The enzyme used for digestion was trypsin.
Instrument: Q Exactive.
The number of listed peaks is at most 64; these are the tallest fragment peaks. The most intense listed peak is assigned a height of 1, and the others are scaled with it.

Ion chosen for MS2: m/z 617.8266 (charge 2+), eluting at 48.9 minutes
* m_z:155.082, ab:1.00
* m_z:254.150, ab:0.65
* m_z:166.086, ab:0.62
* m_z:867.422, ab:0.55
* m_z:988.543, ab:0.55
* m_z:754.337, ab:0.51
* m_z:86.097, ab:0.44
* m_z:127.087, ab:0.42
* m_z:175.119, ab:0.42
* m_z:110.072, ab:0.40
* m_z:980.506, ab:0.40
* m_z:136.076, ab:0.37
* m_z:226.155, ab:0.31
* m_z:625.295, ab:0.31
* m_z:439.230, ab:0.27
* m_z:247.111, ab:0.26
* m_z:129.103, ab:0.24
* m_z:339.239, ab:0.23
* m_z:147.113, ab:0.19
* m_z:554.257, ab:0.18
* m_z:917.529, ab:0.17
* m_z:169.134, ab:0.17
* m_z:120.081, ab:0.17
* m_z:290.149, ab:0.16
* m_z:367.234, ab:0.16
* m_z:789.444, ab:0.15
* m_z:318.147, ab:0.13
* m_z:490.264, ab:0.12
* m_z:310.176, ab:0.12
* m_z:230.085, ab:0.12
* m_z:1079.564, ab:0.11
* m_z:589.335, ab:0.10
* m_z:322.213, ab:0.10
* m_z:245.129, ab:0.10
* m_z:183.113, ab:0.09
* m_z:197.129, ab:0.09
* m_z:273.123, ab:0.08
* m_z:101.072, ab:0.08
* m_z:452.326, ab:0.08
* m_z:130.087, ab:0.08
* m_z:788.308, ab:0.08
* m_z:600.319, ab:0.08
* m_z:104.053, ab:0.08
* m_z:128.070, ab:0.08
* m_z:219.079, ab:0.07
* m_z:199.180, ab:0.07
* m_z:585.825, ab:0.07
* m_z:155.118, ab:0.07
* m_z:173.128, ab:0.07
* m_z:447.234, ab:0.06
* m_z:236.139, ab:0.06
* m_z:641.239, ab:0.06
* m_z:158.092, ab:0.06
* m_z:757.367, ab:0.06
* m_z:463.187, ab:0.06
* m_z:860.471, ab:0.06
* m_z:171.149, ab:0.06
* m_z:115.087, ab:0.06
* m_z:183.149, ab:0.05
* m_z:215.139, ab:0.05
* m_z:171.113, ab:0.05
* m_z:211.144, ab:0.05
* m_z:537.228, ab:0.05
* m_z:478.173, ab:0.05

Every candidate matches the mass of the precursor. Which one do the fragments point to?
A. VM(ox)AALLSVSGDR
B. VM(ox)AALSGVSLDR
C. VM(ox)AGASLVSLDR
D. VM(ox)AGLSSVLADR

Answer: C
In terms of matched b and y ions, the counts are 5 for A, 7 for B, 9 for C and 6 for D.

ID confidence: confident
Ions assigned: 86.097 imm(L/I), 104.053 imm(M), 158.092 y1-NH3, 175.119 y1, 183.113 b2-CH4SO, 247.111 b2, 254.150 b3-CH4SO, 273.123 y2-NH3, 290.149 y2, 318.147 b3, 490.264 y4, 585.825 parent-CH4SO^2, 589.335 y5, 789.444 y7, 860.471 y8, 988.543 y10